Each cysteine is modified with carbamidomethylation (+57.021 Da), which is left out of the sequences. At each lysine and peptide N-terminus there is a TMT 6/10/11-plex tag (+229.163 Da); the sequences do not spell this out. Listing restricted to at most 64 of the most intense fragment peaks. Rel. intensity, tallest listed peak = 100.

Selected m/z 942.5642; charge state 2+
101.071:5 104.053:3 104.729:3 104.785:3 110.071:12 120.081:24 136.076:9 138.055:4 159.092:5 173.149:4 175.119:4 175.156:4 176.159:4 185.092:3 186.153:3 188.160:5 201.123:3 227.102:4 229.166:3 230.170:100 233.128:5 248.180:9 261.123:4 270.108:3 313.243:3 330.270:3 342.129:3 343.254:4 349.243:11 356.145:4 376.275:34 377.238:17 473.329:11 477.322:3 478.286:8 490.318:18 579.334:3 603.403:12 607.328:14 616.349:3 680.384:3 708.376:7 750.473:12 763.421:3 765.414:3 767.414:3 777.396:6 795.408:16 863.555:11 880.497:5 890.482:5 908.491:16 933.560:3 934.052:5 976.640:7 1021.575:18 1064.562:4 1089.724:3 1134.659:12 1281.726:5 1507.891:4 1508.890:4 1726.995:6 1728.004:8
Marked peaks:
- 230.170: cleaved tag
- 376.275: y(1)
- 120.081: imm(F)
- 490.318: y(2)
- 1021.575: b(7)
- 377.238: b(1)
- 908.491: b(6)
- 795.408: b(5)
- 607.328: b(3)
- 1134.659: b(8)
- 750.473: y(4)
- 603.403: y(3)
- 863.555: y(5)
- 349.243: a(1)
- 478.286: b(2)
- 976.640: y(6)
- 708.376: b(4)
- 777.396: b(5)-H2O
- 1281.726: b(9)
- 890.482: b(6)-H2O
- 934.052: prec-NH3++
- 880.497: a(6)
- 1508.890: y(11) isotope
- 1507.891: y(11)
- 1089.724: y(7)
- 201.123: internal SI
- 933.560: prec-H2O++
- 579.334: a(3)
- 680.384: a(4)
- 767.414: a(5)
Call: FTETSIILFLNK
Certainty: 99%
Molecular formula: C84[13C]8H148N16[15N]2O23 | Share of listed intensity explained: 71% | Cleavages seen: 11 of 11 | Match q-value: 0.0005 | Observed mass: 1883.114 Da | Termini: one end was not made by the enzyme | Stretches of unproven order: none

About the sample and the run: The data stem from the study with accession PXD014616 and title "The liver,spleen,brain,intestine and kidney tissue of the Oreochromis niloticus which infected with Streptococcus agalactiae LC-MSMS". The sample comes from Oreochromis niloticus niloticus. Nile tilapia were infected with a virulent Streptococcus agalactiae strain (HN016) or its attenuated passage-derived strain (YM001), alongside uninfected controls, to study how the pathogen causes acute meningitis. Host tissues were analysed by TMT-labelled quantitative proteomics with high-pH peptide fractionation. The sample: fraction: 10. The sample was digested using trypsin. Fragmentation by HCD; spectra measured on Q Exactive.